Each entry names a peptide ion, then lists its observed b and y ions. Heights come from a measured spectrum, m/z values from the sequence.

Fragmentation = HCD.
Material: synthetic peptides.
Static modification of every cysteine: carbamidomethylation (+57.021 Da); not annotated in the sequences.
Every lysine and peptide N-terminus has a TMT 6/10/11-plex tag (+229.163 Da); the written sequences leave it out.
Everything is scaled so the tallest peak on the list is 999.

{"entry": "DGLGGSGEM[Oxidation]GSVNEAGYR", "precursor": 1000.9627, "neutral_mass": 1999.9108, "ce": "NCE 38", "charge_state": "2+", "moz": [175.119, 338.182, 345.197, 395.204, 402.219, 466.241, 515.303, 572.324, 595.283, 629.346, 709.326, 716.378, 773.399, 808.395, 895.427, 902.442, 952.448, 1049.477, 1099.484, 1106.499, 1193.531, 1486.623, 1535.685], "intensity": [440, 70, 999, 170, 579, 739, 649, 310, 110, 280, 170, 250, 170, 140, 80, 490, 280, 50, 30, 30, 40, 30, 50], "ion": ["y1", "y2", "b1", "y3", "b2", "y4", "b3", "b4", "y5", "b5", "y6", "b6", "b7", "y7", "y8", "b8", "y9", "b9", "y10", "b10", "b11", "y15", "b14"]}

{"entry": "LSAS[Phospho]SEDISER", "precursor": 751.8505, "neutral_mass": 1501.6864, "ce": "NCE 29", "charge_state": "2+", "moz": [175.119, 304.162, 343.254, 391.194, 430.286, 501.323, 504.278, 619.305, 748.347, 835.379, 999.423], "intensity": [579, 60, 420, 160, 140, 120, 999, 160, 50, 230, 130], "ion": ["y1", "y2", "b1", "y3", "b2", "b3", "y4", "y5", "y6", "y7", "b7"]}

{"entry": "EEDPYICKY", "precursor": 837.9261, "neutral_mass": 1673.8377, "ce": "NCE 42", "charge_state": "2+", "moz": [359.213, 488.255, 539.339, 603.282, 699.370, 700.335, 812.454, 863.398, 975.517, 976.482, 1072.570, 1136.513, 1187.597], "intensity": [270, 260, 110, 999, 260, 130, 120, 220, 30, 60, 220, 20, 20], "ion": ["b1", "b2", "y2", "b3", "y3", "b4", "y4", "b5", "y5", "b6", "y6", "b7", "y7"]}

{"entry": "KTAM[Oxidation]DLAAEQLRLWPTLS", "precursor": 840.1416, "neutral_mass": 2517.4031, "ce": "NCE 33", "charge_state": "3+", "moz": [219.134, 294.218, 344.742, 380.260, 417.234, 453.778, 511.291, 567.833, 587.428, 603.352, 638.870, 703.392, 767.421, 872.499, 902.014, 958.556, 985.583, 1021.575, 1051.595, 1113.641, 1150.646, 1242.684, 1313.721, 1384.758, 1497.842], "intensity": [200, 50, 100, 200, 649, 150, 999, 400, 100, 500, 200, 300, 749, 100, 150, 150, 100, 100, 450, 100, 300, 200, 150, 150, 150], "ion": ["y2", "b1++", "b2++", "b3++", "y4", "b4++", "b5++", "b6++", "b1", "b7++", "b8++", "b9++", "b10++", "y7", "b12++", "b13++", "y8", "b5", "b14++", "y9", "b16++", "y10", "y11", "y12", "y13"]}

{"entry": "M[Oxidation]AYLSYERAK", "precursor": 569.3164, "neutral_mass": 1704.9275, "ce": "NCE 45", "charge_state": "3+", "moz": [302.211, 366.732, 376.276, 377.206, 447.313, 448.243, 491.780, 548.322, 603.414, 611.306, 629.853, 665.372, 724.390, 732.457, 811.422, 895.520, 982.552, 1095.636, 1258.699], "intensity": [350, 60, 679, 130, 999, 270, 70, 579, 70, 180, 170, 470, 60, 50, 70, 60, 240, 170, 130], "ion": ["y3++", "y4++", "y1", "b1", "y2", "b2", "y6++", "y7++", "y3", "b3", "y8++", "y9++", "b4", "y4", "b5", "y5", "y6", "y7", "y8"]}

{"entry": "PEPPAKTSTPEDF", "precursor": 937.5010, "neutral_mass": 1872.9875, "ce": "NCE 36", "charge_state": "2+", "moz": [166.086, 281.113, 327.223, 456.266, 507.209, 539.837, 553.318, 590.361, 608.256, 633.877, 684.400, 709.872, 721.408, 797.448, 854.962, 1078.666, 1153.594, 1224.631, 1321.684, 1367.793, 1418.736], "intensity": [30, 10, 10, 999, 140, 110, 80, 90, 20, 200, 290, 70, 50, 130, 400, 20, 30, 20, 70, 20, 280], "ion": ["y1", "y2", "b1", "b2", "y4", "b6++", "b3", "b7++", "y5", "b8++", "b9++", "y11++", "b5", "b11++", "b12++", "b6", "y8", "y9", "y10", "b9", "y11"]}

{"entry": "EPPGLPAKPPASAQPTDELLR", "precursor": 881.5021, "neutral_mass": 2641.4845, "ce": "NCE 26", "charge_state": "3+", "moz": [175.119, 359.213, 401.287, 456.266, 530.330, 610.340, 624.889, 673.416, 697.867, 723.424, 757.461, 843.457, 876.496, 900.525, 960.541, 971.516, 1042.553, 1045.594, 1057.088, 1094.120, 1121.610, 1129.585, 1142.647, 1178.152, 1234.694, 1248.772, 1394.727], "intensity": [70, 749, 50, 50, 200, 20, 999, 70, 280, 100, 100, 50, 100, 110, 150, 10, 20, 20, 100, 50, 30, 30, 440, 10, 20, 50, 130], "ion": ["y1", "b1", "y3", "b2", "y4", "b4", "b8++", "b9++", "y13++", "b5", "b11++", "y7", "y14++", "b14++", "y16++", "y8", "y9", "y18++", "b17++", "y19++", "b18++", "y10", "y20++", "b19++", "b20++", "b8", "y13"]}

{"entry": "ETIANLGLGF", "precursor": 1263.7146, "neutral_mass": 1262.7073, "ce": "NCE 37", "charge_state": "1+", "moz": [223.108, 359.213, 460.260, 573.345, 644.382, 758.425, 871.509, 928.530, 1041.614, 1098.636], "intensity": [20, 420, 899, 669, 779, 999, 240, 350, 50, 20], "ion": ["y2", "b1", "b2", "b3", "b4", "b5", "b6", "b7", "b8", "b9"]}

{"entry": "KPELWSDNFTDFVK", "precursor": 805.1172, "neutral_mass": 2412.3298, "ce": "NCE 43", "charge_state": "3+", "moz": [294.218, 342.744, 376.276, 407.265, 463.807, 475.344, 556.847, 587.428, 600.363, 622.413, 657.877, 714.898, 737.440, 788.432, 813.523, 838.487, 896.470, 926.608, 985.556, 1099.599, 1112.687, 1199.719, 1214.625, 1301.657, 1314.746, 1428.789], "intensity": [180, 30, 859, 999, 390, 380, 150, 569, 100, 450, 460, 160, 200, 20, 160, 160, 30, 90, 40, 20, 20, 10, 10, 20, 20, 10], "ion": ["b1++", "b2++", "y1", "b3++", "b4++", "y2", "b5++", "b1", "b6++", "y3", "b7++", "b8++", "y4", "b9++", "b3", "y5", "b11++", "b4", "y6", "y7", "b5", "b6", "y8", "y9", "b7", "b8"]}

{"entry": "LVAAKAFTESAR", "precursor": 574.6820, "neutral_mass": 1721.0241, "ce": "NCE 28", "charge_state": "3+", "moz": [175.119, 246.156, 333.188, 343.254, 442.323, 462.231, 471.331, 506.850, 513.360, 563.278, 569.825, 580.384, 584.397, 605.343, 630.908, 640.862, 690.396, 695.429, 710.347, 738.945, 774.464, 781.384, 941.655, 1138.642, 1209.679, 1280.716], "intensity": [649, 60, 529, 549, 300, 50, 390, 440, 170, 100, 100, 500, 100, 180, 370, 569, 999, 969, 150, 599, 460, 210, 10, 40, 40, 40], "ion": ["y1", "y2", "y3", "b1", "b2", "y4", "b5++", "b6++", "b3", "y5", "y8++", "b7++", "b4", "y9++", "b8++", "y10++", "y11++", "b9++", "y6", "b10++", "b11++", "y7", "b5", "y8", "y9", "y10"]}

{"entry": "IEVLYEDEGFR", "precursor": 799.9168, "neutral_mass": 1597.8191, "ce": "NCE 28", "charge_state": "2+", "moz": [175.119, 343.254, 379.209, 472.297, 508.251, 571.365, 623.278, 684.449, 847.513, 915.384, 976.555, 1028.468, 1091.582, 1127.537, 1220.625, 1256.579, 1277.646], "intensity": [210, 420, 440, 400, 999, 160, 130, 300, 100, 100, 220, 100, 639, 120, 170, 280, 100], "ion": ["y1", "b1", "y3", "b2", "y4", "b3", "y5", "b4", "b5", "y7", "b6", "y8", "b7", "y9", "b8", "y10", "b9"]}